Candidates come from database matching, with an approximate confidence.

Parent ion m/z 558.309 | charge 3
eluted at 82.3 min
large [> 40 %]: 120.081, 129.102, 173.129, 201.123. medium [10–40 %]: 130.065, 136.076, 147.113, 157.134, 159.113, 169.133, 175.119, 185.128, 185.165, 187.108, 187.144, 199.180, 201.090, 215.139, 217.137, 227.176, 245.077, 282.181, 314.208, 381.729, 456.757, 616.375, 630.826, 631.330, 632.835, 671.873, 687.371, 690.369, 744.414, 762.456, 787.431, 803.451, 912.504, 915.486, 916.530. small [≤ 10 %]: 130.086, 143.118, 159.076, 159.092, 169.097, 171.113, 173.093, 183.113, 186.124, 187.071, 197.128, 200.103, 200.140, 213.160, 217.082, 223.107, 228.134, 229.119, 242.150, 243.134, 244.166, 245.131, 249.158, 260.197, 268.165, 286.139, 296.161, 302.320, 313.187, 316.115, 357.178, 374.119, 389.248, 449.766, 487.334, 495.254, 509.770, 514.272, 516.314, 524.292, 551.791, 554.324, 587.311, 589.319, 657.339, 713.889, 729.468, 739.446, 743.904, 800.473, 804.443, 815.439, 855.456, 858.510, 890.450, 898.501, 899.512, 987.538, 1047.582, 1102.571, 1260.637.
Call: VSLLSADEEIELAKR
Reliability: near certain
Theoretical neutral mass: 1671.9043 Da; Matched intensity: 18%; Bond coverage: 12 of 14; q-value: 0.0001; Neutral mass: 1671.905 Da; Stretches of unproven order: L12-K14
Interpreted peaks: 175.119 y1 | 487.334 y4 | 616.375 y5 | 729.468 y6 | 858.510 y7 | 987.538 y8 | 1102.571 y9 | 551.791 y9^2+ | 587.311 y10^2+ | 1260.637 y11 | 630.826 y11^2+ | 687.371 y12^2+ | 743.904 y13^2+ | 787.431 y14^2+ | 187.108 b2 | 169.097 b2-H2O | 282.181 b3-H2O | 159.113 a2 | 631.330 y11^2+ isotope

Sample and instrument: Proteins were cut into peptides with trypsin.